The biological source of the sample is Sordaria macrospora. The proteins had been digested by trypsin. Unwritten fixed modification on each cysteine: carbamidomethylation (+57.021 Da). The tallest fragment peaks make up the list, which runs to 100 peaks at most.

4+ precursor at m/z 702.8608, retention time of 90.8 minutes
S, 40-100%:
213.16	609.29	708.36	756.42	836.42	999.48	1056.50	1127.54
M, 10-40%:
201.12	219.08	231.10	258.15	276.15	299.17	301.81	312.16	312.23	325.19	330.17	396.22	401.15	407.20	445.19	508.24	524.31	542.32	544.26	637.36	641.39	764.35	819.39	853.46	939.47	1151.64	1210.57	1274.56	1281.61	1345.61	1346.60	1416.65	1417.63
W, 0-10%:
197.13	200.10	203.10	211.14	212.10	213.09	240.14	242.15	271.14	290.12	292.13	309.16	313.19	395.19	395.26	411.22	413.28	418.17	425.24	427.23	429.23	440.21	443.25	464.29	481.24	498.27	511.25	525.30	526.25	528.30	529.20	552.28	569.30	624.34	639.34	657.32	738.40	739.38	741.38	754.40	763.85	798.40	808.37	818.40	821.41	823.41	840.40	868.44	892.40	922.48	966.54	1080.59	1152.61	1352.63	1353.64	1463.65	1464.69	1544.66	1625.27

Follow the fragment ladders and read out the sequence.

Precursor m/z 702.8608 at 4+ works out to 2807.414 Da neutral mass.

y ions, from the C-terminus, starting at water plus a proton (19.018):
y2 276.15: +257.13 = a gap that fits A + W, or E + K, or R + T (order open)
y3 407.20: +131.05 = M
y4 508.24: +101.04 = T
y5 609.29: +101.05 = T
y6 708.36: +99.07 = V
y7 836.42: +128.06 = Q
y8 999.48: +163.06 = Y
y9 1056.50: +57.02 = G
y10 1127.54: +71.04 = A
y11 1274.56: +147.02 = M(+15.99)
y12 1345.61: +71.05 = A
y13 1416.65: +71.04 = A
Whole peptide (MH+) minus the last y ion: 1391.77 = a gap, not read here

b ladder, starting at 1.007 for a proton, read from the N-terminus:
b2 213.16: +212.15 = a gap that fits L/I + V (order open)
b3 312.23: +99.07 = V
b4 413.28: +101.05 = T
b5 542.32: +129.04 = E
b6 641.39: +99.07 = V
b7 756.42: +115.03 = D
b8 853.46: +97.04 = P
b9 966.54: +113.08 = L/I
b10 1080.59: +114.05 = N
b11 1151.64: +71.05 = A

Across the two ladders, b 1151.64 to the complement of y 1416.65: 241.14 = a gap that fits L/I + Q (order open)

These steps get as far as <212.15>VTEVDPLNA<241.14>AAM[Oxidation]AGYQVTTM<257.13>, leaving the gaps open. L stands for leucine or isoleucine, which have the same mass.

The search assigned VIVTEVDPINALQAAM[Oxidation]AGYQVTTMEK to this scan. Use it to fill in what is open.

The gap of 212.15 is VI, calculated 212.152.
The gap of 241.14 is LQ, calculated 241.143.
The gap of 257.13 is EK, calculated 257.138.
The whole peptide comes to 2807.409 Da, against 2807.414 measured.

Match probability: 99%
Labelled peaks: 200.10 internal QA, 201.12 internal VT, 203.10 internal TT, 211.14 internal PI, 213.09 internal DP, 213.16 b2, 219.08 internal AM[Oxidation], 231.10 internal TE, 242.15 internal LQ, 258.15 y2-18, 271.14 internal QAA, 276.15 y2, 290.12 internal AAM[Oxidation], 292.13 internal YQ, 299.17 internal INA, 312.16 internal VDP, 312.23 b3, 313.19 internal ALQ, 325.19 internal PIN, 330.17 internal VTE, 395.26 b4-18, 396.22 internal PINA, 407.20 y3, 413.28 b4, 418.17 internal QAAM[Oxidation], 425.24 internal VDPI, 429.23 internal VTEV, 443.25 internal IVTE, 445.19 internal TEVD, 508.24 y4, 524.31 b5-18, 542.32 b5, 609.29 y5, 637.36 internal PINALQ, 641.39 b6, 708.36 y6, 738.40 b7-18, 756.42 b7, 763.85 y14-18^2, 764.35 y14-17^2, 818.40 y7-18, 819.39 y7-17, 836.42 y7, 853.46 b8, 966.54 b9, 999.48 y8, 1056.50 y9, 1080.59 b10, 1127.54 y10, 1151.64 b11, 1274.56 y11, 1281.61 y12-64, 1345.61 y12, 1416.65 y13